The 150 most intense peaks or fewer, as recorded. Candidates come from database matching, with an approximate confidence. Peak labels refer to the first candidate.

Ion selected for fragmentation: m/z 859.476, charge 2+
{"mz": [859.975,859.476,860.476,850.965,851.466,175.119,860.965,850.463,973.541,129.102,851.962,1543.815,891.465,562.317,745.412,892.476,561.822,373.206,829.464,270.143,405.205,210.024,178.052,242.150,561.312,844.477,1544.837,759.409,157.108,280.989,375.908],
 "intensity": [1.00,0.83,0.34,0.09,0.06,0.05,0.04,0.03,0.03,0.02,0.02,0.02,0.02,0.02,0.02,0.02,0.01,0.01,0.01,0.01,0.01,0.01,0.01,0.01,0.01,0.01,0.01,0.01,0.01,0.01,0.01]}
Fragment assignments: 175.119: y1+ +R, 405.205: y3+ +TE, 561.312: y4+ +R, 973.541: y8+, 759.409: y13++, 745.412: b7+, 373.206: b7++, 1543.815: b14+, 157.108: y1-H2O+, 270.143: b3-H2O+, 850.463: p-H2O++, 850.965: p-NH3++, 859.476: p++, 851.466: p-NH3++ iso1, 851.962: p-NH3++ iso2, 859.975: p++ iso1, 860.476: p++ iso2
Proposed sequence: ISSLSKEGLIERTER - 90%
Elemental formula: C72H128N22O26
Share of listed intensity explained: 92%

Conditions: Species in the dataset: Homo sapiens and Mus musculus. Proteins were proteolysed with trypsin. The mass spectrometer used for acquisition was Q Exactive.